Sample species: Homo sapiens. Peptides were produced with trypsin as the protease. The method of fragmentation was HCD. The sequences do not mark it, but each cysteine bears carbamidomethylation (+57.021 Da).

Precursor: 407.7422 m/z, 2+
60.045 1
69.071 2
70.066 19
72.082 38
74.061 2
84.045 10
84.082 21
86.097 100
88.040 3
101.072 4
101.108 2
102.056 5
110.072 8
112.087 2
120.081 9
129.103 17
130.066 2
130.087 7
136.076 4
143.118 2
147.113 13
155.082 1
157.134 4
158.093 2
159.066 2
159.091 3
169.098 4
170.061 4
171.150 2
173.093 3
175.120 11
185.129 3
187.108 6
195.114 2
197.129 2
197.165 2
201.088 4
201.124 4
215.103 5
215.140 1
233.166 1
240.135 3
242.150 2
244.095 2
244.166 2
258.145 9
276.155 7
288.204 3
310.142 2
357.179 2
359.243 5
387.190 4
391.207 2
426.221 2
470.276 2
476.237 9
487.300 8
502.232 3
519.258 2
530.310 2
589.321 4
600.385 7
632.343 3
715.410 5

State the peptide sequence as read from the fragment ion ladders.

A precursor at m/z 407.7422 with charge 2+ means a neutral mass of 813.470 Da.

The y-ion series, read from the C-terminus, with a start of 19.018 (water plus a proton):
y1 175.120: +156.102 = R
y2 288.204: +113.084 = L/I
y3 359.243: +71.039 = A
y4 487.300: +128.057 = Q
y5 600.385: +113.085 = L/I
y6 715.410: +115.025 = D
Mass difference, last y ion to MH+: 99.07 = V

The peptide that matches is VDIQALR, with a calculated mass of 813.471 Da. The masses do not tell L from I, so that choice is not read from the ladders.

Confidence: 0.99
Fragment annotation: 72.082 [imm(V)], 84.045 [imm(Q-NH3)], 86.097 [imm(L/I)], 88.040 [imm(D)], 101.072 [imm(Q)], 112.087 [imm(R-NH3)], 157.134 [int(AL-CO)], 158.093 [y1-NH3], 175.120 [y1], 185.129 [int(AL)], 187.108 [a2], 215.103 [b2], 242.150 [int(IQ)], 288.204 [y2], 357.179 [int(DIQ)], 359.243 [y3], 470.276 [y4-NH3], 487.300 [y4], 600.385 [y5], 715.410 [y6]